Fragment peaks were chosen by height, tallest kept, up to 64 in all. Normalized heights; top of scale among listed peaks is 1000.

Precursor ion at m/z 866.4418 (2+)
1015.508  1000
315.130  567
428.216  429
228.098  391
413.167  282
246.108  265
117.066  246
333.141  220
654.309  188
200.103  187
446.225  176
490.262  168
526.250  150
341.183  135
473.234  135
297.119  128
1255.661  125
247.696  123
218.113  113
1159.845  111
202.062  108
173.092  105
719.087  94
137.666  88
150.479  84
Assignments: 490.26 (y4), 1015.51 (y9), 246.11 (b2 +(cam)-ST), 333.14 (b3 +S), 446.23 (b4 +L), 473.23 (y4-17), 228.10 (b2-18), 315.13 (b3-18), 428.22 (b4-18), 117.07 (a1), 218.11 (a2), 413.17 (PGEE internal), 526.25 (PGEEI internal), 654.31 (PGEEIQ internal)
Interpretation: (cam)-STSLASIPGEEIQQSK
P(correct): 40%
Observed mass: 1730.869 Da

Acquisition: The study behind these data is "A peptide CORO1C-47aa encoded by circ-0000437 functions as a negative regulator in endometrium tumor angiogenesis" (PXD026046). The sample material stems from Homo sapiens. Proteins bound to the tagged peptide were pulled down from two endometrial cancer cell lines with anti-HA antibody and compared with IgG control pull-downs to find interaction partners. Sample details: strain: Ishikawa; material: cells; treatment: anti-HA immunoprecipitation. The proteins were cleaved with trypsin. Instrument = LTQ Orbitrap Elite; fragmentation = HCD.